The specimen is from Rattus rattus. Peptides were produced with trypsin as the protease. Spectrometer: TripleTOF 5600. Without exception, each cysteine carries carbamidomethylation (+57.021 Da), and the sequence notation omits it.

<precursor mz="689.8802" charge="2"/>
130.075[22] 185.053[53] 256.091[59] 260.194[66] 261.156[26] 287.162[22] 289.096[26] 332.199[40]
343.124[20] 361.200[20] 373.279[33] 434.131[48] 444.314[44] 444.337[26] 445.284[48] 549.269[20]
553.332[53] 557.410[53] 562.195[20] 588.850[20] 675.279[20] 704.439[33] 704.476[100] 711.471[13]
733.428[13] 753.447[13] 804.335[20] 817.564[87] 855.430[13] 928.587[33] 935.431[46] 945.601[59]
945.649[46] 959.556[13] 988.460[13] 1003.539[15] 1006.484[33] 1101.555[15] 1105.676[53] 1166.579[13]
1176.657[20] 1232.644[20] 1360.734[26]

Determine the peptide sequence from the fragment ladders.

Precursor neutral mass is 1377.746 Da (m/z 689.8802, charge state 2+).

Here is the y series, read from the C-terminus and starting from water plus a proton (19.018):
y2 260.194: +241.176 = a mass that would fit K + L/I
y3 373.279: +113.085 = L/I
y4 444.314: +71.035 = A
y5 557.410: +113.096 = L/I
y6 704.476: +147.066 = F
y7 817.564: +113.088 = L/I
Remainder from the last y ion to MH+: 561.19 = an unresolved gap

Take a proton (1.007) as the start and read the b series from the N-terminus:
b 434.131: +433.124 = an unresolved gap
b 562.195: +128.064 = Q
b 675.279: +113.084 = L/I
b 935.431: +260.152 = a mass that would fit F + L/I
b 1006.484: +71.053 = A
b 1232.644: +226.160 = a mass that would fit L/I + L/I
The whole peptide (MH+ - H2O) lies 128.10 above the last b ion, matching K

b 1232.644 plus y 260.194 differs from the neutral mass plus two protons by 113.08 = L/I

Combined: [gap 433.124]QLFLALLK. These steps give only the mass of each gap. Mass does not tell L from I, so L stands for either.

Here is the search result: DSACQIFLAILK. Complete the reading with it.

433.124: DSAC[Carbamidomethyl], 433.127 by calculation
The whole peptide comes to 1377.733 Da, against 1377.746 measured.

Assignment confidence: 0.99
Peaks accounted for:
704.476  y6
817.564  y7
260.194  y2
256.091  b3-H2O
945.601  y8
185.053  b2-H2O
557.410  y5
553.332  y9^2
434.131  b4
445.284  int. IFLA
935.431  b8
444.314  y4
332.199  int. FLA
373.279  y3
928.587  y8-NH3
1006.484  b9
289.096  int. CQ
1176.657  y10
562.195  b5
588.850  y10^2
675.279  b6
804.335  b7-H2O
1232.644  b11
1101.555  b10-H2O
988.460  b9-H2O